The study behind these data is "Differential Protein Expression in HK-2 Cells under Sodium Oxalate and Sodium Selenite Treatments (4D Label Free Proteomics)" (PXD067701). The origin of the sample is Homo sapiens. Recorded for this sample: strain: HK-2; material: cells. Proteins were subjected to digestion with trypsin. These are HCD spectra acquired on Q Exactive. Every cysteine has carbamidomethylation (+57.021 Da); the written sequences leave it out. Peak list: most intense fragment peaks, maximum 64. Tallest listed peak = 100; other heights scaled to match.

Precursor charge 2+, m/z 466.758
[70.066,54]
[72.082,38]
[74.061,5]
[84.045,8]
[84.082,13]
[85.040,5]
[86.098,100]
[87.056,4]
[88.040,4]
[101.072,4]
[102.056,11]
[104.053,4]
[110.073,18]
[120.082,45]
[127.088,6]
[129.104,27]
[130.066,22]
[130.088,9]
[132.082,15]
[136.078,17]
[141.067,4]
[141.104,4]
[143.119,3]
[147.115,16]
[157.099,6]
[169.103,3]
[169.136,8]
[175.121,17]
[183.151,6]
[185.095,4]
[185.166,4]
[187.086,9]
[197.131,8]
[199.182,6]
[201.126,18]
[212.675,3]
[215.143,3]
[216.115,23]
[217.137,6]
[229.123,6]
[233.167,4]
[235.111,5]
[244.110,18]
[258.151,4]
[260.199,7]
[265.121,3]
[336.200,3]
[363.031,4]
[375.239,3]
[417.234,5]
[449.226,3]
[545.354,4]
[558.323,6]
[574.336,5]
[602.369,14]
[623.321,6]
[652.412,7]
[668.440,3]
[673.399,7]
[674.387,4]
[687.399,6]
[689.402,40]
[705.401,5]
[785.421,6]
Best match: GWSGGLSLR (95%)
Mods: none | Chemical formula: C41H65N13O12 | Intensity explained: 30% | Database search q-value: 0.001 | Protein match: 182 kDa tankyrase-1-binding protein (TNKS1BP1, Q9C0C2) | Location: 1193-1201 | Residues the ladder does not order: G1-W2, G5-L6, S7-L8
Fragment annotation: 86.098 Imm-L/I, 175.121 y1, 216.115 a2, 244.110 b2, 336.200 y7-H2O 2+, 375.239 y3, 545.354 y5, 602.369 y6, 689.402 y7